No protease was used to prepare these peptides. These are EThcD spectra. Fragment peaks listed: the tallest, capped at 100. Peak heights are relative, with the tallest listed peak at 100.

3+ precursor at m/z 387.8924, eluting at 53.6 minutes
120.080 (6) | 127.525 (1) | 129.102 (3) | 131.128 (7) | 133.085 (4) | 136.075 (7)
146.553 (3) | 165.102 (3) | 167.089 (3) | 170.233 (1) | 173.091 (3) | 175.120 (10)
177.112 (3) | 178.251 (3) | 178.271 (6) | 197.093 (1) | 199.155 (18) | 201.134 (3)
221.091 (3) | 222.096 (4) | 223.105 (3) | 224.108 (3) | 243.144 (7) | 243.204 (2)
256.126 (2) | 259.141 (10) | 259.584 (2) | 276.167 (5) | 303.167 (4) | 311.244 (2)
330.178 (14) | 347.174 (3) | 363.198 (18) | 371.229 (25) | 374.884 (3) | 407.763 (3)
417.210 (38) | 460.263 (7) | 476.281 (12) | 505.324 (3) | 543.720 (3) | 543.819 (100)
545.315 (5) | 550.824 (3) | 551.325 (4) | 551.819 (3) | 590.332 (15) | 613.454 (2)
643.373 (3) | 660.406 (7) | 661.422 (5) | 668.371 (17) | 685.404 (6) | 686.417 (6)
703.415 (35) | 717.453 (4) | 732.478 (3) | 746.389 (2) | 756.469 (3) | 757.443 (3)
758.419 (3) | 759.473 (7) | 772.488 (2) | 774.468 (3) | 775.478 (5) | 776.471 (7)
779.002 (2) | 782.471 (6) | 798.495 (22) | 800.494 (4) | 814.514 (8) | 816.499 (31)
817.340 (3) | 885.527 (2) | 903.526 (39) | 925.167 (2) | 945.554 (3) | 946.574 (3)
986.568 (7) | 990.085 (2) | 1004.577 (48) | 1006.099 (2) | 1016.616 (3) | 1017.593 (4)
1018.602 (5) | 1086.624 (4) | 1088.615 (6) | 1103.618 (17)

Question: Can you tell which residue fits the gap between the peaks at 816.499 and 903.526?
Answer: For a gap of 87.027, the match is serine (S), with residue mass 87.032.

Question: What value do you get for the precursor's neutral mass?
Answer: Mass (neutral) 1160.655 Da, computed as (m/z − 1.00728) × 3.

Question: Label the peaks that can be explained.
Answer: y1 at 175.120; y2 at 276.167; y3 at 363.198; y4 at 476.281; y6 at 686.417; y7 at 814.514; y7^2+ at 407.763; z3 at 347.174; z4 at 460.263; z7 at 798.495; z8 at 945.554; z9 at 1016.616; c5 at 590.332; c6 at 703.415; c7 at 816.499; c8 at 903.526; c9 at 1004.577; y2-NH3 at 259.141; z8+H at 946.574; b6-H2O at 668.371; a2 at 173.091; Imm-F at 120.080

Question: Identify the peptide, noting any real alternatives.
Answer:
* EAFKPILSTR - near certain, 99%

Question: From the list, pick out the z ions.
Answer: z3, z4, z7, z8 and z9.

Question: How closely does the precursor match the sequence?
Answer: 0.0 ppm, based on a calculated m/z of 387.8924.

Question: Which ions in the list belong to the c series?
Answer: c5, c6, c7, c8 and c9.